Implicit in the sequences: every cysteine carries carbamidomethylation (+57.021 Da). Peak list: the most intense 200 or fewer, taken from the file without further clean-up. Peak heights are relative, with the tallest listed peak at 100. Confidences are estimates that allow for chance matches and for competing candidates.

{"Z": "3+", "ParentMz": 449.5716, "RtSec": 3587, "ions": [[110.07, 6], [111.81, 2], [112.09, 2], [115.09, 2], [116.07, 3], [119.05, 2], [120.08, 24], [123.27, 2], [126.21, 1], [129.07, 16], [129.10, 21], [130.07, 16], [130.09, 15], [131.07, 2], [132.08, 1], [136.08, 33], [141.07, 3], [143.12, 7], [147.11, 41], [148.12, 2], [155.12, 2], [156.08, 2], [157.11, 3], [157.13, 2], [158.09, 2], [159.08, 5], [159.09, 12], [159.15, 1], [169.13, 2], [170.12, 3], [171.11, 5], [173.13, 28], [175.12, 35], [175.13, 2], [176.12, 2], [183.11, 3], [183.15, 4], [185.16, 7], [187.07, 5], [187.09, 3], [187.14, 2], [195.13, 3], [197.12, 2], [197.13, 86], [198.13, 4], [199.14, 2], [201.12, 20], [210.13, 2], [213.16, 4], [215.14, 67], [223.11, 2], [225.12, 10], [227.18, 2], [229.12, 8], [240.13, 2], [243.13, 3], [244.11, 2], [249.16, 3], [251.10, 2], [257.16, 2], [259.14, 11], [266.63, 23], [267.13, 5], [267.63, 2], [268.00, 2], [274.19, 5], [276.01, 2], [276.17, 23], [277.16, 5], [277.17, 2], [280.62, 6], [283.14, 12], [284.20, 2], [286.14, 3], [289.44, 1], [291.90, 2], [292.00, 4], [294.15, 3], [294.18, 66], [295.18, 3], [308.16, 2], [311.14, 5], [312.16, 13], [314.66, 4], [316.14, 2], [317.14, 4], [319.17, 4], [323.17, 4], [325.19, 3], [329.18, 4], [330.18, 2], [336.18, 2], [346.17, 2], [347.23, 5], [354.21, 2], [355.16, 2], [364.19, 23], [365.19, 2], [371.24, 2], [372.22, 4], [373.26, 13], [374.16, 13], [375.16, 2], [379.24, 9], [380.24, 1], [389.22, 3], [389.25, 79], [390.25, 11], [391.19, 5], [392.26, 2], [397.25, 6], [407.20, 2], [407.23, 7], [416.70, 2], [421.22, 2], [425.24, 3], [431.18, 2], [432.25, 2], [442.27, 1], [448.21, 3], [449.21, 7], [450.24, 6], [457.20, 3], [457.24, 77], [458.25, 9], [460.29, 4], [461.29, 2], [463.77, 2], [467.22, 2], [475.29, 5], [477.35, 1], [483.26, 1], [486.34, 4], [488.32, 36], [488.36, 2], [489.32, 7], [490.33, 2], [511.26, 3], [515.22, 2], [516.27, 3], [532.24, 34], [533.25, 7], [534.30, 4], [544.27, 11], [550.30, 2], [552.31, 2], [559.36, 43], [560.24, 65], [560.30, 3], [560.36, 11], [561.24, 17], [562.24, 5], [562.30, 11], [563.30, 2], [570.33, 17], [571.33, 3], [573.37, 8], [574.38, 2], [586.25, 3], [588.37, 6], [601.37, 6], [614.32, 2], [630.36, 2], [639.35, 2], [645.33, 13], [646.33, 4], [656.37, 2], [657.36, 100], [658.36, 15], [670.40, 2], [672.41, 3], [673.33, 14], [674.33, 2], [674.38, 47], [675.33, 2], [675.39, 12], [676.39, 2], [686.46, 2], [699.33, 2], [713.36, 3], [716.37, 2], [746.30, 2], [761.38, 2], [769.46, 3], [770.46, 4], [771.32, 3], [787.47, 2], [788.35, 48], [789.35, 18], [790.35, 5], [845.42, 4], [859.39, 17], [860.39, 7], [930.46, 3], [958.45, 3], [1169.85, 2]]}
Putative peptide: RCGWLDAVITR [near certain, 99%]
Mods: only the fixed ones; Elemental formula: C58H95N19O16S; Calculated monoisotopic mass: 1345.6925 Da; Precursor mass error: +0.4 ppm; Matched intensity: 43%; Bonds covered: 9 of 10; Taxon: Dehalobacter restrictus; Neutral mass: 1345.693 Da; Order not shown by the fragments: R1-C2
Ion assignments: 657.36 = y6-17, 389.25 = y3, 560.24 = b4, 788.35 = b6, 674.38 = y6, 559.36 = y5, 488.32 = y4, 175.12 = y1, 532.24 = a4, 276.17 = y2, 789.35 = b6 iso1, 561.24 = b4 iso1, 859.39 = b7, 658.36 = y6-17 iso1, 673.33 = b5, 645.33 = a5, 374.16 = b3, 159.09 = imm W, 675.39 = y6 iso1, 259.14 = y2-17, 560.36 = y5 iso1, 390.25 = y3 iso1, 533.25 = a4 iso1, 489.32 = y4 iso1, 860.39 = b7 iso1, 280.62 = b4^2, 790.35 = b6 iso2, 646.33 = a5 iso1, 372.22 = y3-17, 329.18 = y6-17^2, 317.14 = b2, 769.46 = y7-18, 771.32 = b6-17, 958.45 = b8, 157.11 = y1-18, 930.46 = a8, 325.19 = y8^3, 195.13 = y3^2, 286.14 = DAV internal, 112.09 = imm R-17, 375.16 = b3 iso1, 656.37 = y6-18, 674.33 = b5 iso1, 787.47 = y7, 277.17 = y2 iso1, 346.17 = a3, 284.20 = AVI internal, 676.39 = y6 iso2, 490.33 = y4 iso2, 371.24 = y3-18, 176.12 = y1 iso1, 158.09 = y1-17, 675.33 = b5 iso2
Likely also present: KDIQEFIQSIK [z=3] - 147.11 = y1, 347.23 = y3, 475.29 = y4, 588.37 = y5, 614.32 = b5, 761.38 = b6

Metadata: Taxon: Dehalobacter restrictus. Proteins were digested with trypsin. The measurements used Orbitrap Exploris 480 as the mass spectrometer and HCD for fragmentation.